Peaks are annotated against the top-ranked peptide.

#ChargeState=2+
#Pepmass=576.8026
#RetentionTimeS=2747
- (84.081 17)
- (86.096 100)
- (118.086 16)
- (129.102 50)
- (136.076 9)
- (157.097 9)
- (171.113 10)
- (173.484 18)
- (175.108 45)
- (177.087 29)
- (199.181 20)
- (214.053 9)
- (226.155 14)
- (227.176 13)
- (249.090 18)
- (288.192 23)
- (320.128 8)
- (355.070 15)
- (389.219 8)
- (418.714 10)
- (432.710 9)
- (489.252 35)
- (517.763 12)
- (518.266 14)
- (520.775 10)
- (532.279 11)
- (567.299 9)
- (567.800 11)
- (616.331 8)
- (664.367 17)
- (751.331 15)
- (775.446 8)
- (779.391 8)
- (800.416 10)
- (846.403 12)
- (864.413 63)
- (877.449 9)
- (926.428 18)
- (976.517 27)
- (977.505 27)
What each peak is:
| m/z | ion |
|---|---|
| 86.096 | immonium L/I |
| 177.087 | y2 |
| 976.517 | b8 |
| 199.181 | a2 |
| 926.428 | y8 |
| 664.367 | y6 |
| 84.081 | immonium K-NH3 |
| 227.176 | b2 |
| 567.800 | prec-H2O²⁺ |
| 532.279 | b9²⁺ |
| 877.449 | b7 |
| 136.076 | immonium Y |
| 389.219 | int. PKY |
| 779.391 | y7 |
Peptide candidates:
  ILM[+15.9949]DPKYVSA (0.99)
PTMs: oxidation on M3
Chemical formula: C52H85N11O16S
Theoretical neutral mass: 1151.5896 Da
Explained intensity: 38%
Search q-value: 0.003
Stretches of unproven order: P5-Y7
Likely also present: TM[+15.9949]AKESSIIGV, charge 2, m/z 576.30; its peaks: y1 118.086, y2 175.108, b2 249.090, y3 288.192, b3 320.128, b7 751.331, b8 864.413

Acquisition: This one is from Homo sapiens. Conditions of this sample: run type: fraction series; strain: SK-N-MC expressing HLA-A*02:01; material: cells; health: Ewing sarcoma; treatment: interferon gamma; dose: 100 IU/mL; time: 24 h; extract: HLA class I peptides (bb7.2 immunoprecipitation); fraction: 8. No enzymatic digestion preceded the measurement of these peptides. Precursors were fragmented using HCD; instrument: Orbitrap Fusion.